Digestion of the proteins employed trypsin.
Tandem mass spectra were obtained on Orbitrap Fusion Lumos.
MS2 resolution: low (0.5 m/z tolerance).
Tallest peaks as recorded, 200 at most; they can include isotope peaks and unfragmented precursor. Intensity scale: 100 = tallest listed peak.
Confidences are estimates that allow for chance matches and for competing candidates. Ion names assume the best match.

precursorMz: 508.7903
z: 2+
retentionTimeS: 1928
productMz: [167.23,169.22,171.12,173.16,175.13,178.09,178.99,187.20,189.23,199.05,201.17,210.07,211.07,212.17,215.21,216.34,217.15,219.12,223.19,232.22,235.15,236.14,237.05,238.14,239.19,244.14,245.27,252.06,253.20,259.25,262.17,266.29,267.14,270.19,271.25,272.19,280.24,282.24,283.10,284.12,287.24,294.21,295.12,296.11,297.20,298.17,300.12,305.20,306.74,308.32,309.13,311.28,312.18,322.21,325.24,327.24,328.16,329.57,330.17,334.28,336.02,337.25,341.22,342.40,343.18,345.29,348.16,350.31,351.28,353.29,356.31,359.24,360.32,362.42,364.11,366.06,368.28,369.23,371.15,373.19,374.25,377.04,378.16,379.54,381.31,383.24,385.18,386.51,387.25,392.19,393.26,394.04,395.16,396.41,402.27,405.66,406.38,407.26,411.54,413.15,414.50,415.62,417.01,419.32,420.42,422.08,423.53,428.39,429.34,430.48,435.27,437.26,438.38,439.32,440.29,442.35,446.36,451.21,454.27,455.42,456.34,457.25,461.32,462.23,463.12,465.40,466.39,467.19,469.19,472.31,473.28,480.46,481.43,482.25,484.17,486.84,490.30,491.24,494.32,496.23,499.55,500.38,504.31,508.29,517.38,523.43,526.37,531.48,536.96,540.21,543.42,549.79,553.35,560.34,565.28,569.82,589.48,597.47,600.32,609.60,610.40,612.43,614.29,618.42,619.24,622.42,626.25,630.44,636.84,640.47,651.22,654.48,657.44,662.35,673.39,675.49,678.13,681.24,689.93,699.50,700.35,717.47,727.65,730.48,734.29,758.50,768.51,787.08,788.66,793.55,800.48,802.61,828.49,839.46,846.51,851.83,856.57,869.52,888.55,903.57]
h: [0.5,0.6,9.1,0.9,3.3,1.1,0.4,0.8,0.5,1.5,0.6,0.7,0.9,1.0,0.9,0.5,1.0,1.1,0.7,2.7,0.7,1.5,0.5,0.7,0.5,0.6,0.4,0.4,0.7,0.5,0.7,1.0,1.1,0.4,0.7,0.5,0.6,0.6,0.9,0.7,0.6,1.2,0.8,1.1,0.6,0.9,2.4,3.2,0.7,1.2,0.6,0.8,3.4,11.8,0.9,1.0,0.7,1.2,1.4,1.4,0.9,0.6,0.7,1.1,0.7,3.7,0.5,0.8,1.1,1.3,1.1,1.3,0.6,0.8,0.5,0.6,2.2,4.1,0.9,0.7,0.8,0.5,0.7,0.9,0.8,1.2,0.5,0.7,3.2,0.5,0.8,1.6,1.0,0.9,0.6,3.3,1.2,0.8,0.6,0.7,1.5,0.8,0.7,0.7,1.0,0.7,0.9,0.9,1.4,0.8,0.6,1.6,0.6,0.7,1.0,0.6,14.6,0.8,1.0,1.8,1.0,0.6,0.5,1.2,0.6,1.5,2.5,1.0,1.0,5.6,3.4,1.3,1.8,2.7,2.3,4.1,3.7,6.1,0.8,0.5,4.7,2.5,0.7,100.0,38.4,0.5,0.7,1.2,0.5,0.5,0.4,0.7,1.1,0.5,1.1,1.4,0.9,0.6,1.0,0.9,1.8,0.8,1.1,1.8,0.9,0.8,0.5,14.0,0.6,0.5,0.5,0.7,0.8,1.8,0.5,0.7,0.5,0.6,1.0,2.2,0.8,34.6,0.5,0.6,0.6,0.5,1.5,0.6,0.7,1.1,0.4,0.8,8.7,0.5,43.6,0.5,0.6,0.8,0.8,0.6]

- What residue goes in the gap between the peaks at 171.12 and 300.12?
  The gap is 129.00, which matches glutamate (E), residue mass 129.04.

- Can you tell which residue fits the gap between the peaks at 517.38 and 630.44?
  The gap equals 113.06 and corresponds to leucine or isoleucine (L/I), which has a residue mass of 113.08.

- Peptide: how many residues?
  10 residues long.

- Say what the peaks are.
  y1 at 175.13 | y2 at 232.22 | y3 at 345.29 | y4 at 446.36 | y5 at 517.38 | y6 at 630.44 | y7 at 717.47 | y8 at 846.51 | b2 at 171.12 | b3 at 300.12 | b4 at 387.25 | y2-NH3 at 215.21 | y3-H2O at 327.24 | y4-NH3 at 429.34 | y7-H2O at 699.50 | y8-H2O at 828.49 | b4-H2O at 369.23 | b6-H2O at 553.35 | a5 at 472.31 | y7-H2O 13C at 700.35

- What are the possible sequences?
  GIESLATLGR [99%]

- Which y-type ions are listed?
  y1, y2, y3, y4, y5, y6, y7 and y8.